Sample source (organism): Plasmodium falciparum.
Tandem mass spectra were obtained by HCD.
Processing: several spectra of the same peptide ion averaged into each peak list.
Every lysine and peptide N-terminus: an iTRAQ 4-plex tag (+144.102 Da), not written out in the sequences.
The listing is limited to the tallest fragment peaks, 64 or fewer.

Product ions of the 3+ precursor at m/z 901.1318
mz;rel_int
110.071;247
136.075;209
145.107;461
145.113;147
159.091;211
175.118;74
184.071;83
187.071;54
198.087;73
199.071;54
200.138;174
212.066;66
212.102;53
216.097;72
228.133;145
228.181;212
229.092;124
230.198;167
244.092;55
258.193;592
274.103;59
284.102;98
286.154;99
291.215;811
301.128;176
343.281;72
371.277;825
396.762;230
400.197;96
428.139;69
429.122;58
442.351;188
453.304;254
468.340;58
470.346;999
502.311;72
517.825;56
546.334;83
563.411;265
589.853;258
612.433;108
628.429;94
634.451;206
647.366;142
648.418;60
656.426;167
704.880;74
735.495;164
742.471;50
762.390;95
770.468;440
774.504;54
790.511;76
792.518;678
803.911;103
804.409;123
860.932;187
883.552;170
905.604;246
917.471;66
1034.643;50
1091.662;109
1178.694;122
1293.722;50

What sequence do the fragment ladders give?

The 3+ precursor ion, m/z 901.1318, has neutral mass 2700.374 Da.

The y series is read from the C-terminus and starts from water plus a proton (19.018):
y1 291.215: +272.197 = K(+144.10)
y2 563.411: +272.196 = K(+144.10)
y3 634.451: +71.040 = A
y4 735.495: +101.044 = T
y5 792.518: +57.023 = G
y6 905.604: +113.086 = L/I
y7 1034.643: +129.039 = E
y8 1091.662: +57.019 = G
y9 1178.694: +87.032 = S
y10 1293.722: +115.028 = D
Delta (MH+ - last y): 1407.66 = a gap (residues unknown)

b fragments, read from the N-terminus, starting with one proton (1.007):
b1 258.193: +257.186 = L/I with the terminal +144.10
b2 371.277: +113.084 = L/I
b3 470.346: +99.069 = V
b4 656.426: +186.080 = W
b5 770.468: +114.042 = N
b6 883.552: +113.084 = L/I

The complement of y 1293.722 lies 525.11 from b 883.552: a gap (residues unknown)

So far the sequence reads LLVWNL<525.11>DSGELGTAKK, with masses in place of the unread parts. Leu and Ile weigh the same, so both are written L.

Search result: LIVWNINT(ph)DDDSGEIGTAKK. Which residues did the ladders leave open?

The gap of 525.11 is NT(ph)DD, calculated 525.111.
Peptide mass: 2700.374 Da (calculated).

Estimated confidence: 99%
Ion assignments: y1 291.215 | y2 563.411 | y3 634.451 | y4 735.495 | y5 792.518 | y5++ 396.762 | y6 905.604 | y6++ 453.304 | y7 1034.643 | y7++ 517.825 | y8 1091.662 | y8++ 546.334 | y9 1178.694 | y9++ 589.853 | y10 1293.722 | y10++ 647.366 | y11++ 704.880 | y12++ 762.390 | b1 258.193 | b2 371.277 | b3 470.346 | b4 656.426 | b5 770.468 | b6 883.552 | y5-H2O 774.504 | y13-H3PO4++ 803.911 | y14-H3PO4++ 860.932 | y15-H3PO4++ 917.471 | a1 230.198 | a2 343.281 | a3 442.351 | a4 628.429 | a5 742.471 | internal GE 187.071 | internal NI-CO 200.138 | internal NI 228.133 | internal SGE 274.103 | internal VW 286.154 | internal WN 301.128 | internal VWN 400.197 | internal GTAK 502.311 | W immonium 159.091 | whole tag 145.107 | y13-H3PO4++ 13C 804.409